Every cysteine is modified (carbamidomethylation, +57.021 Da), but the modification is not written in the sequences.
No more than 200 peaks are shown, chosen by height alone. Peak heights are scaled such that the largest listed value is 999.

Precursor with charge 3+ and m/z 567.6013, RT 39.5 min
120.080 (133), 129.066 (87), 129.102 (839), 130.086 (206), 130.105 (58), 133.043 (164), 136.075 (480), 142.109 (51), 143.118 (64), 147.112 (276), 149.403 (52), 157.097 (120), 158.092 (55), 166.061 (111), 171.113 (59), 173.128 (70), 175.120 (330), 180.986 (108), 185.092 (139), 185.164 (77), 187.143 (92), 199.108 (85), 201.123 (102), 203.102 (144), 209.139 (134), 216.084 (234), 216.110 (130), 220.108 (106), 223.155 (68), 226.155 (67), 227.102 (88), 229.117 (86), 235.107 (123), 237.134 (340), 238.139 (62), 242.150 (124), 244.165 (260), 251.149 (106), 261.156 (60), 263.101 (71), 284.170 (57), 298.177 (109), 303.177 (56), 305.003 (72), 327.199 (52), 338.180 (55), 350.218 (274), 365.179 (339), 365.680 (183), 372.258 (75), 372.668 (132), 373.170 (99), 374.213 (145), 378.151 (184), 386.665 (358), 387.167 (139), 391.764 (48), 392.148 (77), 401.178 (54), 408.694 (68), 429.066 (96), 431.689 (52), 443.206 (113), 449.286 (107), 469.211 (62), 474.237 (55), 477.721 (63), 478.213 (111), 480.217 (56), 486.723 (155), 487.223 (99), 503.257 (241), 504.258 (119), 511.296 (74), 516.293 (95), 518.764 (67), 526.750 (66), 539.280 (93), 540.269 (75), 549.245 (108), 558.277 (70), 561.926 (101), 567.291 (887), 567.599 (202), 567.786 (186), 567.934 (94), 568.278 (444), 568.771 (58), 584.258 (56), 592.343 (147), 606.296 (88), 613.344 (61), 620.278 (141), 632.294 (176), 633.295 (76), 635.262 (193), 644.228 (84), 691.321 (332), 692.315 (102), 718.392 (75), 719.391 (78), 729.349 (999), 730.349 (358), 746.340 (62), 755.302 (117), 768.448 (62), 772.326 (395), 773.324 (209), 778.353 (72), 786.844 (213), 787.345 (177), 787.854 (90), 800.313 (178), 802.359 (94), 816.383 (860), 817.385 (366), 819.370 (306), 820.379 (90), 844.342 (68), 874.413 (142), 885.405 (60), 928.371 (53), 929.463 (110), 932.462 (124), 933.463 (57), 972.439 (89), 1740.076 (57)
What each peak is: [(729.349, "y6"), (816.383, "y7"), (772.326, "b6"), (817.385, "y7 iso1"), (386.665, "b6(2+)"), (730.349, "y6 iso1"), (365.179, "y6(2+)"), (175.120, "y1"), (503.257, "y4"), (786.844, "y13(2+)"), (773.324, "b6 iso1"), (567.599, "prec(3+)"), (635.262, "b5"), (378.151, "b6-NH3(2+)"), (365.680, "y6(2+) iso1"), (787.345, "y13(2+) iso1"), (632.294, "y5"), (486.723, "b8(2+)"), (374.213, "y3"), (387.167, "b6(2+) iso1"), (120.080, "imm F"), (504.258, "y4 iso1"), (755.302, "b6-NH3"), (443.206, "b7(2+)"), (478.213, "b8-NH3(2+)"), (929.463, "y8"), (298.177, "LSP internal"), (561.926, "prec-NH3(3+)"), (487.223, "b8(2+) iso1"), (567.934, "prec(3+) iso1"), (972.439, "b8"), (227.102, "b2-NH3"), (633.295, "y5 iso1"), (408.694, "y7(2+)"), (477.721, "b8-H2O(2+)"), (885.405, "b7"), (303.177, "y2"), (338.180, "HLS internal"), (158.092, "y1-NH3")]
Best match: KDEFDHLSPEEAQR (prob. 99%)
PTMs: none
Formula: C72H109N21O27
Calculated monoisotopic mass: 1699.7802 Da
Matched intensity: 41%
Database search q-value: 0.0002
Precursor neutral mass: 1699.782 Da

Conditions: The enzyme used for digestion was trypsin. MS instrument: Q Exactive HF-X | fragmentation: HCD.